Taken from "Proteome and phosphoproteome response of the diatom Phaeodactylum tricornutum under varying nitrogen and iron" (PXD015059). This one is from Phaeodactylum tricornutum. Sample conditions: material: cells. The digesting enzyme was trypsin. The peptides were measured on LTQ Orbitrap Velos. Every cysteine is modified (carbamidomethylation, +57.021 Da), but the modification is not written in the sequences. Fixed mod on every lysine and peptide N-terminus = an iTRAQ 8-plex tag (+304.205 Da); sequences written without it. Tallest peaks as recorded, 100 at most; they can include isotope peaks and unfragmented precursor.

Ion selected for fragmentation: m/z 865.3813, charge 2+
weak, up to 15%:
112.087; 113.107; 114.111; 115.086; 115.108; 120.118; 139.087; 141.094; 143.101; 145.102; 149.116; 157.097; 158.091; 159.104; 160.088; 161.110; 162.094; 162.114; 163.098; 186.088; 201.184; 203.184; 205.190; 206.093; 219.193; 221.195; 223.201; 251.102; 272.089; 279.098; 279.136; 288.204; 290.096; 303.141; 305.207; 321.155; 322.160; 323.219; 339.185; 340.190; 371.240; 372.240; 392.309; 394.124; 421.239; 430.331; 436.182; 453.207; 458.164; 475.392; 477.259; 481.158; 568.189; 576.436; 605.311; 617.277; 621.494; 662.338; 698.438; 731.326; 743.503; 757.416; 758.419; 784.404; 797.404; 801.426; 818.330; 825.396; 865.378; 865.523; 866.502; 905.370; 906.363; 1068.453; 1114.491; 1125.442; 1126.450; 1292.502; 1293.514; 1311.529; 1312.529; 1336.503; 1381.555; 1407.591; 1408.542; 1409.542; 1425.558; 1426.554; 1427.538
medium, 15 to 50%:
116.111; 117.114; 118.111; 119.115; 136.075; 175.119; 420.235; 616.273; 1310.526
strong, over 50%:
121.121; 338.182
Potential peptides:
1. N[Deamidated]GQGYSSDYDYR (prob. 0.99)
Mods: deamidation on N1 | Calculated monoisotopic mass: 1728.7534 Da | Precursor error: -3.1 ppm | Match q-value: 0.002 | Protein: Photosystem II Psb31 protein domain-containing protein (PTTT1_LOCUS8987, A0A8J9SXJ5) | Location: 137-148 | Protein's organism: Phaeodactylum tricornutum | Observed mass: 1728.748 Da | Order taken from the database: S7-D8
Marked peaks:
m/z 175.12: y1
m/z 338.18: y2
m/z 453.21: y3
m/z 616.27: y4
m/z 818.33: y6
m/z 905.37: y7
m/z 1125.44: y9
m/z 1310.53: y11
m/z 420.24: b1
m/z 477.26: b2
m/z 605.31: b3
m/z 662.34: b4
m/z 825.40: b5
m/z 1114.49: b8
m/z 158.09: y1-NH3
m/z 321.16: y2-NH3
m/z 436.18: y3-NH3
m/z 1292.50: y11-H2O
m/z 797.40: a5
m/z 865.38: prec++
m/z 186.09: int(GQ)
m/z 251.10: int(YS)
m/z 272.09: int(SSD-H2O)
m/z 279.10: int(DY)
m/z 290.10: int(SSD)
m/z 394.12: int(DYD)
m/z 481.16: int(SDYD)
m/z 112.09: Imm-R-NH3
m/z 136.08: Imm-Y
m/z 113.11: reporter
m/z 114.11: reporter
m/z 115.11: reporter
m/z 116.11: reporter
m/z 117.11: reporter
m/z 118.11: reporter
m/z 119.12: reporter
m/z 120.12: reporter
m/z 121.12: reporter
m/z 322.16: y2-NH3 M+1
m/z 339.19: y2 M+1
m/z 340.19: y2 M+2
m/z 421.24: b1 M+1
m/z 617.28: y4 M+1
m/z 1126.45: y9 M+1
m/z 1293.51: y11-H2O M+1
m/z 1311.53: y11 M+1
m/z 1312.53: y11 M+2